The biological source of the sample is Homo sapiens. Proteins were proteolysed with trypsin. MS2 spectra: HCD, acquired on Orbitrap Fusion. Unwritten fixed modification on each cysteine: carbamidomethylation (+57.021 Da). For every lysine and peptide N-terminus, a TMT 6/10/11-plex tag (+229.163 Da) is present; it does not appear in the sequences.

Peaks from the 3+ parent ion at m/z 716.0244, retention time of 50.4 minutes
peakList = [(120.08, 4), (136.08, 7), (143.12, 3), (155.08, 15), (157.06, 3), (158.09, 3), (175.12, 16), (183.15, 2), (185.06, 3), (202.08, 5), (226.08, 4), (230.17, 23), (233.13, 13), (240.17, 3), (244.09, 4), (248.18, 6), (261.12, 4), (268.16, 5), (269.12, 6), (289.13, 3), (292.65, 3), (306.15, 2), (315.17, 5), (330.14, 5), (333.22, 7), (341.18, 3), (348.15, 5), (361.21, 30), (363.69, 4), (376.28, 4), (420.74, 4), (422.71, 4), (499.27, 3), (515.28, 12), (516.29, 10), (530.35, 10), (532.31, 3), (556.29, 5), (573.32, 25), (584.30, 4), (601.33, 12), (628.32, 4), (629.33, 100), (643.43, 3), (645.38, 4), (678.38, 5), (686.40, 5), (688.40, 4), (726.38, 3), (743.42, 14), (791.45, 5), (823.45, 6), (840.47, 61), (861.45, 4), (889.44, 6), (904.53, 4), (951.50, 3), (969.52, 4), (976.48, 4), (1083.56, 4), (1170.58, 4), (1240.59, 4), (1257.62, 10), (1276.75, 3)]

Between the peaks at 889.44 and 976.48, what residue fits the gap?
The peaks are 87.04 apart, matching serine (S) with residue mass 87.03.

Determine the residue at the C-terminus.
Arginine (R)

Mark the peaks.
{"y1": 175.12, "y2": 306.15, "y4": 516.29, "y5": 573.32, "y6": 686.40, "y7": 743.42, "y8": 840.47, "y8(2+)": 420.74, "y9": 969.52, "y10": 1083.56, "y11": 1170.58, "y12": 1257.62, "b1": 361.21, "b3": 515.28, "b4": 629.33, "b5": 726.38, "b6": 889.44, "b7": 976.48, "y1-17": 158.09, "y2-17": 289.13, "y4-17": 499.27, "y5-17": 556.29, "y8-17": 823.45, "y9-18": 951.50, "y12-17": 1240.59, "a1": 333.22, "a4": 601.33, "a6": 861.45, "int(PG)": 155.08, "int(SN)": 202.08, "int(NE-18)": 226.08, "int(PY-28)": 233.13, "int(NE)": 244.09, "int(PY)": 261.12, "int(PGI)": 268.16, "int(PGN)": 269.12, "int(PYS-18)": 330.14, "int(PYS)": 348.15, "imm. Y": 136.08, "tag ion": 230.17}

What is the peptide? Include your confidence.
MPGNPYSSNEPGIGPLMR
Estimated probability: 0.99

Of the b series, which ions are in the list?
b1, b3, b4, b5, b6 and b7.